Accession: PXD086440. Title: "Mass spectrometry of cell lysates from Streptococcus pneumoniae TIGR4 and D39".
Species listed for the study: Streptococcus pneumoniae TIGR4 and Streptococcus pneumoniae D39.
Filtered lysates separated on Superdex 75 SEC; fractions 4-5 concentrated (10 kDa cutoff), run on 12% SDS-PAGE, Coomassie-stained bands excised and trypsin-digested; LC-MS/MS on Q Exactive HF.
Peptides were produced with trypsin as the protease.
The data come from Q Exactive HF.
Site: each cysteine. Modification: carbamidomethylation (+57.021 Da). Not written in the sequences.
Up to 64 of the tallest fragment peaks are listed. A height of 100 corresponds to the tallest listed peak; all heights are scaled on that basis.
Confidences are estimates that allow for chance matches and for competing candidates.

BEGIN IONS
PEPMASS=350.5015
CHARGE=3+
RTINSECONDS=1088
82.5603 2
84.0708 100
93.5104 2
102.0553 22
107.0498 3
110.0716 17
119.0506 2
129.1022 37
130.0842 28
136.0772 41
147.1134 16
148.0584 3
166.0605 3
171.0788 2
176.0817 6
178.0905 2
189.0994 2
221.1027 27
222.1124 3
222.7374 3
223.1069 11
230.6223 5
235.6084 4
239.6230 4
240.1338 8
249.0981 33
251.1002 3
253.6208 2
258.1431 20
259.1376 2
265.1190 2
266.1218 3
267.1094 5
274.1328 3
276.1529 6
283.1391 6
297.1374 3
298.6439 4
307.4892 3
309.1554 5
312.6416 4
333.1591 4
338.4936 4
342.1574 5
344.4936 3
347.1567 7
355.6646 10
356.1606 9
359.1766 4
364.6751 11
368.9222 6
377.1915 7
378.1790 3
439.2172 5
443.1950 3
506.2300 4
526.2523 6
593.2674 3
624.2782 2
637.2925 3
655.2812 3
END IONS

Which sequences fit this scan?
EHKESYEK [99%]

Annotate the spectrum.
{"a1": 102.0553, "imm(H)": 110.0716, "y1-18": 129.1022, "y1-17": 130.0842, "imm(Y)": 136.0772, "y1": 147.1134, "b3-18^2": 189.0994, "int SY-28": 223.1069, "b2-18": 249.0981, "int SY": 251.1002, "b4-18^2": 253.6208, "y2-18": 258.1431, "b2": 267.1094, "y2": 276.1529, "b5-18^2": 297.1374, "y7^3": 307.4892, "precursor-18^3": 344.4936, "b3-18": 377.1915, "b3-17": 378.1790, "y3": 439.2172, "b7-18^2": 443.1950, "b4-18": 506.2300, "y4": 526.2523, "b5-18": 593.2674, "y5-18": 637.2925, "y5": 655.2812}